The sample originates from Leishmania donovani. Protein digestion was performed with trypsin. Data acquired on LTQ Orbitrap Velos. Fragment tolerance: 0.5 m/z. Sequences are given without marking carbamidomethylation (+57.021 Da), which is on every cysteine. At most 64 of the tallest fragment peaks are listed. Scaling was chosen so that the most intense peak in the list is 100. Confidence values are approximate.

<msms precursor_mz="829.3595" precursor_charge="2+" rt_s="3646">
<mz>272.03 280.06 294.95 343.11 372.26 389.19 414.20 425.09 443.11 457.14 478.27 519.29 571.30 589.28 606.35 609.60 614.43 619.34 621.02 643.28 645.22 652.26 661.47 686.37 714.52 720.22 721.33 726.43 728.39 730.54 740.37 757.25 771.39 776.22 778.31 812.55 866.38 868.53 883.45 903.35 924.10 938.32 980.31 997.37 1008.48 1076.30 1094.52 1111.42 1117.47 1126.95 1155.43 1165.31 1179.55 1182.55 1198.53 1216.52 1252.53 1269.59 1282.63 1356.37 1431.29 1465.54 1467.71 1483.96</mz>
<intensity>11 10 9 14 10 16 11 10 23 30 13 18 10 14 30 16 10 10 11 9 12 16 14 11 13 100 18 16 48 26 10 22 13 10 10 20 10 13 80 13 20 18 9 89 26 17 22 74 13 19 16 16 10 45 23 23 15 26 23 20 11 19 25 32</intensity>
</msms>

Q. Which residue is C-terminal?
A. Arginine, i.e. R.

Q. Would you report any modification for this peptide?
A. Negative.

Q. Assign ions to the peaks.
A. b4+ (389.19) | y3-H2O+ (425.09) | y3+ (443.11) | a6+ (519.29) | y4-NH3+ (589.28) | y4+ (606.35) | b7-H2O+ (643.28) | y5+ (720.22) | y5+ 13C (721.33) | y12++ (728.39) | b8-H2O+ (757.25) | y6-NH3+ (866.38) | y6+ (883.45) | b9+ (938.32) | y7-NH3+ (980.31) | y7+ (997.37) | y8+ (1111.42) | y9+ (1182.55) | y10-NH3+ (1252.53) | y10+ (1269.59) | y11+ (1356.37) | b13-H2O+ (1465.54)

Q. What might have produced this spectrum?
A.
  SDVSSANNYNYMHR (confidence 0.99)

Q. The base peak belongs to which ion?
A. The ion at m/z 720.22 is y5+, corresponding to the last 5 residues (NYMHR), charge 1+.

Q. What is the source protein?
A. Uncharacterized protein (LDBPK_191150, E9BEA7), residues 30 to 43 (shared; other genes: 3).

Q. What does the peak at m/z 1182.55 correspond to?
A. You are looking at y9+ at m/z 1182.55, which corresponds to the last 9 residues (ANNYNYMHR), charge 1+.